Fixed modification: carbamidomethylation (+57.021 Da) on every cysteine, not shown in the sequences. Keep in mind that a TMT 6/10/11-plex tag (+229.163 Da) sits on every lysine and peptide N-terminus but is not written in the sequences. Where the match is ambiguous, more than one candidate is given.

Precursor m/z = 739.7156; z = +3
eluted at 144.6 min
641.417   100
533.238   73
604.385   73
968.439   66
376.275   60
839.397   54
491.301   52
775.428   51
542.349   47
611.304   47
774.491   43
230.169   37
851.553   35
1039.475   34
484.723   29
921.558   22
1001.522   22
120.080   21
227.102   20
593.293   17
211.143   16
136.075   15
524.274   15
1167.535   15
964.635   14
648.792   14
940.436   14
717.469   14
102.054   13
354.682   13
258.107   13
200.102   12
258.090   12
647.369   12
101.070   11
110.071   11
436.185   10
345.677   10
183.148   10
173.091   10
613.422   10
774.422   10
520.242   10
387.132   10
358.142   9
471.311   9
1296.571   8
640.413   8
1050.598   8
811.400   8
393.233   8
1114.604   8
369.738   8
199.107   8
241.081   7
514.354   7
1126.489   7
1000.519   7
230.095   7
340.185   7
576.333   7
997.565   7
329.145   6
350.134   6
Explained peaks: y1 376.275, y2 491.301, y3 604.385, y4 717.469, y5 774.491, y6 921.558, y7 1050.598, b1 393.233, b2 524.274, b3 611.304, b5 839.397, b6 968.439, b7 1039.475, b8 1167.535, b9 1296.571, b3-H2O 593.293, a5 811.400, internal-AQ 200.102, internal-QE 258.107, internal-EAQ 329.145, internal-PME 358.142, imm(Q) 101.070, imm(E) 102.054, imm(F) 120.080, imm(Y) 136.075, whole tag 230.169
Sequence: YMSPMEAQEFGILDK (confident, 99%)
Monoisotopic mass: 2216.1263 Da; Mass error: -0.6 ppm; Intensity explained: 51%; Backbone bonds with an ion: 13 of 14; Protein match: ATP-dependent Clp protease proteolytic subunit (CLPP, A0ABI8ASE6); Protein positions: 225-239; Taxon: Felis catus; Stretches of unproven order: P4-M5

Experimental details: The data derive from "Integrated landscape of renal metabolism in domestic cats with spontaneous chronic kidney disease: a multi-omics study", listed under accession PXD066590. Taxonomy: Felis catus. The sample: material: kidney cortex. The enzyme used for digestion was trypsin. Measurements were performed with Orbitrap Fusion Lumos as the instrument.